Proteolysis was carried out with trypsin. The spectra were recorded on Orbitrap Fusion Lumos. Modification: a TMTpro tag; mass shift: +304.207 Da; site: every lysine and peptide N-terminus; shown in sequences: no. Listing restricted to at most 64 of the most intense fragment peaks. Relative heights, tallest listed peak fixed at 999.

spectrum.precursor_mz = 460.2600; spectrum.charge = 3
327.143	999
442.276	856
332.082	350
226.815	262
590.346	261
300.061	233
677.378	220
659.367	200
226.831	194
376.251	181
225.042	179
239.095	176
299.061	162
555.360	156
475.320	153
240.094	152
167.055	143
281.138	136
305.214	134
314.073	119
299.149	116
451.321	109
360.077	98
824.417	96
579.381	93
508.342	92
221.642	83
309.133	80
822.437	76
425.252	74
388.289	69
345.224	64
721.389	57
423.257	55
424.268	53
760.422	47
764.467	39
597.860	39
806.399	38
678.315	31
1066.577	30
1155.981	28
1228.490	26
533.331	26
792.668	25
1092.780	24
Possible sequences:
  AVDSM[+15.9949]IPIGR (prob. 99%)
Mods: oxidation on M5
Chemical formula: C53[13C]7H104N14[15N]2O18S
Error: -2.1 ppm
Explained intensity: 38%
Backbone bonds with an ion: 7 of 9
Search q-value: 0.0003
Order taken from the database: I8-R10
Matched peaks:
442.276 → y4
590.346 → b3
677.378 → b4
659.367 → b4-H2O
376.251 → b1
555.360 → y5
475.320 → b2
305.214 → intact tag
824.417 → b5
221.642 → y4++
425.252 → y4-NH3
345.224 → y3
424.268 → y4-H2O
806.399 → b5-H2O